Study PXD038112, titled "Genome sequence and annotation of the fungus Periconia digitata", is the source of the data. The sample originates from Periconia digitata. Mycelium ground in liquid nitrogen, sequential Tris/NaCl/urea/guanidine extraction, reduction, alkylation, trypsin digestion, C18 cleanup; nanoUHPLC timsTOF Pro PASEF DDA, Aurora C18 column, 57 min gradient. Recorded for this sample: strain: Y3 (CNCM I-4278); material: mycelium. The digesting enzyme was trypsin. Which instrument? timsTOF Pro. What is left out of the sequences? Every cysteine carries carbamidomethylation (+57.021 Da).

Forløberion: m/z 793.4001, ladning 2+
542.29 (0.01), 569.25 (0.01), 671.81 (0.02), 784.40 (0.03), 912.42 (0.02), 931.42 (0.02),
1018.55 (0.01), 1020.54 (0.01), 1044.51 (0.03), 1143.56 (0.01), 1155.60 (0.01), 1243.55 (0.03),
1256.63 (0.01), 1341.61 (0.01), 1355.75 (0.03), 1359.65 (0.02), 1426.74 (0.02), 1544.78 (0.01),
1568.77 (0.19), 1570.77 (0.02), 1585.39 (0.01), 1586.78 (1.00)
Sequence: QVSQVLEQAGFDHK
ID confidence: 60%
Other candidates: other (confidence 40%)
Neutral mass: 1584.786 Da
Peak assignments: b5 at 542.29, p-H2O++ at 784.40, y8 at 931.42, y9 at 1044.51, y10 at 1143.56